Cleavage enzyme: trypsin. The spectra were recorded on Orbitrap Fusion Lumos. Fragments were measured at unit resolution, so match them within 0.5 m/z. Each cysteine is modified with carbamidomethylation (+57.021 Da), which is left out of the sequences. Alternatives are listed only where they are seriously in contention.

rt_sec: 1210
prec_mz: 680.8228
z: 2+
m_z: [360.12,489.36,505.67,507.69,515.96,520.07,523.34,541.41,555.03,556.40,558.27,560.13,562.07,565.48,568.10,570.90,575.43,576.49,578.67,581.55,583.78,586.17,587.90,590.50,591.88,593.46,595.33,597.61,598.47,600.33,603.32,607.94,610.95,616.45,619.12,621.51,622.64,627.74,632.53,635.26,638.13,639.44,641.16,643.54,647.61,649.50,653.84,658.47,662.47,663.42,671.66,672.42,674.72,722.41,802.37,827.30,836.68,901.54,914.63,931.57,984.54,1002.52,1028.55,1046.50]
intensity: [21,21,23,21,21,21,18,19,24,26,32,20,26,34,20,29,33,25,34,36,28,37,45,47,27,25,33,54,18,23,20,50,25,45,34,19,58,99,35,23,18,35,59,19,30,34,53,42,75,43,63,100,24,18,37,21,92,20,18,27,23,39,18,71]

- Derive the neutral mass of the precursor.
  Multiplying (m/z − 1.00728) by 2 gives a neutral mass of 1359.631 Da.

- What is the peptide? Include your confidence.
  [+42.0106]-SGKDEYYNKSK
Certainty: secure, 98%

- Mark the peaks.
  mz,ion
639.44,y5
802.37,y6
931.57,y7
1046.50,y8
587.90,y9^2
616.45,y10^2
722.41,b6
671.66,parent-H2O^2